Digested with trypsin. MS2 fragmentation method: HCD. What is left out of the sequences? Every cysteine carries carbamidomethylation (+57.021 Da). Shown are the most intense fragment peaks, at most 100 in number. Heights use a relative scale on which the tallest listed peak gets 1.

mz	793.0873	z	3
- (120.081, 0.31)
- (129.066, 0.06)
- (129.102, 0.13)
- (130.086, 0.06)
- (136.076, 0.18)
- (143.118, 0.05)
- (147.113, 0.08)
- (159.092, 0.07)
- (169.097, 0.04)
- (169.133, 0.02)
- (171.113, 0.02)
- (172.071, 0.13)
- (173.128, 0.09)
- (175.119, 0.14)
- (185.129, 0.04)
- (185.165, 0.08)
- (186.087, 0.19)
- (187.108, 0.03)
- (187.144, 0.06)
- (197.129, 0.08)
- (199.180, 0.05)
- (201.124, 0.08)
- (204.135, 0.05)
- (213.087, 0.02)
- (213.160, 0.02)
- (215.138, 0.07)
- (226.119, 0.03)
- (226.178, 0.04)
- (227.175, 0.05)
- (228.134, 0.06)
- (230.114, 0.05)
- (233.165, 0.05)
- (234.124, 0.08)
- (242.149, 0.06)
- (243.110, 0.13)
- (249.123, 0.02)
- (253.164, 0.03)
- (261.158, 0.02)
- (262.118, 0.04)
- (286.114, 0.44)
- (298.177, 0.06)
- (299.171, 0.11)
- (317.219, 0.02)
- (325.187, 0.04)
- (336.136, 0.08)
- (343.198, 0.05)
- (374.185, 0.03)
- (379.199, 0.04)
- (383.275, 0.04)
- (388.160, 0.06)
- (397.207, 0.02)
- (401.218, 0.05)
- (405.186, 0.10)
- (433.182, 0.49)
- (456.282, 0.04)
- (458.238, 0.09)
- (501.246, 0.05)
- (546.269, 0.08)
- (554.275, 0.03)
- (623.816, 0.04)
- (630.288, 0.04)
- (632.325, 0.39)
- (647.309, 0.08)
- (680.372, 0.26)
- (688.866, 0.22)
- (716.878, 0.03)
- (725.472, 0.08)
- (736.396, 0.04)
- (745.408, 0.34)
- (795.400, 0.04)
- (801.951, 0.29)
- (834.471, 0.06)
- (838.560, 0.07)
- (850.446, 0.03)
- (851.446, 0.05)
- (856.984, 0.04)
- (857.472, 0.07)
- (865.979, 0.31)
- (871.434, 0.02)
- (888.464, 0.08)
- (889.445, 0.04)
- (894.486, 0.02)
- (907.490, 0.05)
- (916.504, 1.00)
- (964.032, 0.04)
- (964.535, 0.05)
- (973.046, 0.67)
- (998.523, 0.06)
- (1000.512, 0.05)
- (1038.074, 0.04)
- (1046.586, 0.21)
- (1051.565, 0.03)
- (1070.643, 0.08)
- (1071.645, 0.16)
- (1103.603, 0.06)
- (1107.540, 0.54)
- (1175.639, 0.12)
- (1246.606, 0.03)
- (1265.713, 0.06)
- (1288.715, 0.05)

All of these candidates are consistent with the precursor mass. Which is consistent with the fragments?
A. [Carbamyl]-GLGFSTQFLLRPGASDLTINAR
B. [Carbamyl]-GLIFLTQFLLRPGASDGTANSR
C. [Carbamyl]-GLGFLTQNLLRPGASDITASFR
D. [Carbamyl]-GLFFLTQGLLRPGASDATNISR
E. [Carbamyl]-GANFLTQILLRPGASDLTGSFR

[Carbamyl]-GANFLTQILLRPGASDLTGSFR, labeled E.

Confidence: confident
Labelled peaks: 175.119 is y1 | 680.372 is y6 | 795.400 is y7 | 1107.540 is y11 | 554.275 is y11++ | 632.325 is y12++ | 688.866 is y13++ | 745.408 is y14++ | 801.951 is y15++ | 865.979 is y16++ | 916.504 is y17++ | 973.046 is y18++ | 1046.586 is y19++ | 1103.603 is y20++ | 172.071 is b2 | 286.114 is b3 | 433.182 is b4 | 546.269 is b5 | 647.309 is b6 | 888.464 is b8 | 1246.606 is y12-NH3 | 623.816 is y12-NH3++ | 736.396 is y14-H2O++ | 857.472 is y16-NH3++ | 964.032 is y18-H2O++ | 964.535 is y18-NH3++ | 1038.074 is y19-NH3++ | 630.288 is b6-NH3 | 871.434 is b8-NH3 | 405.186 is a4 | 129.066 is int(GA) | 186.087 is int(AN) | 187.144 is int(LT-CO) | 197.129 is int(LT-H2O) | 199.180 is int(IL-CO) | 215.138 is int(LT) | 226.119 is int(PGA) | 227.175 is int(IL) | 230.114 is int(TQ) | 233.165 is int(FL-CO) | 234.124 is int(NF-CO) | 242.149 is int(QI) | 261.158 is int(FL) | 262.118 is int(NF) | 325.187 is int(LTQ-H2O) | 343.198 is int(LTQ) | 383.275 is int(LLR) | 456.282 is int(LTQI) | 120.081 is Imm-F